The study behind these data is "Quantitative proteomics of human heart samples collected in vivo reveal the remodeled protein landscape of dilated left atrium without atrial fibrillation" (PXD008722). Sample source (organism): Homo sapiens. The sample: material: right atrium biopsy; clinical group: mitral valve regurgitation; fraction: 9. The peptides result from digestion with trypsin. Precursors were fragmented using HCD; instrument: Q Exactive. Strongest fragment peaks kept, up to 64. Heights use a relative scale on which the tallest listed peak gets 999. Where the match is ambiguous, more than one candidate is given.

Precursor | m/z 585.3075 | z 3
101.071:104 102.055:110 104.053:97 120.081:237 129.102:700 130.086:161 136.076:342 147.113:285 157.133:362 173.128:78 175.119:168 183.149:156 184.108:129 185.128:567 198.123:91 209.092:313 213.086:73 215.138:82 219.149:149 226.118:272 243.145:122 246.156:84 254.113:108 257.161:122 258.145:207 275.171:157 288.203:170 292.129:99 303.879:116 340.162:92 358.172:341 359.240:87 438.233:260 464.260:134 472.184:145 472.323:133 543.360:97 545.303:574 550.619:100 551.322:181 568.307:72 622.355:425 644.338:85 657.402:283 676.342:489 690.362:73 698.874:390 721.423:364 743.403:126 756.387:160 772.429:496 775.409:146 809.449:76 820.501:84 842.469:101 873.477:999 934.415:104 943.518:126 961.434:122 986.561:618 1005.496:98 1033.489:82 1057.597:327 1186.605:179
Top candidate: NKDPLNETVVALYQK and a sodium ion in place of a proton (+21.982 Da), position not fixed by the fragments, probability 0.90
Neutral mass: 1752.901 Da
Interpreted peaks:
101.071 104 imm(Q)
102.055 110 none
104.053 97 none
120.081 237 none
129.102 700 y1-H2O
130.086 161 y1-NH3
136.076 342 imm(Y)
147.113 285 y1
157.133 362 none
173.128 78 none
175.119 168 none
183.149 156 none
184.108 129 none
185.128 567 none
198.123 91 none
209.092 313 none
213.086 73 none
215.138 82 none
219.149 149 none
226.118 272 b2-NH3
243.145 122 b2
246.156 84 none
254.113 108 none
257.161 122 y2-H2O
258.145 207 y2-NH3
275.171 157 y2
288.203 170 none
292.129 99 none
303.879 116 none
340.162 92 b3-H2O
358.172 341 b3
359.240 87 none
438.233 260 y3
464.260 134 none
472.184 145 none
472.323 133 none
543.360 97 none
545.303 574 none
550.619 100 none
551.322 181 y4
568.307 72 b5
622.355 425 y5
644.338 85 none
657.402 283 none
676.342 489 none
690.362 73 y12-NH3^2
698.874 390 y12^2
721.423 364 y6
743.403 126 none
756.387 160 y13^2
772.429 496 none
775.409 146 none
809.449 76 none
820.501 84 none
842.469 101 none
873.477 999 none
934.415 104 b8
943.518 126 none
961.434 122 none
986.561 618 none
1005.496 98 a9
1033.489 82 b9
1057.597 327 none
1186.605 179 y10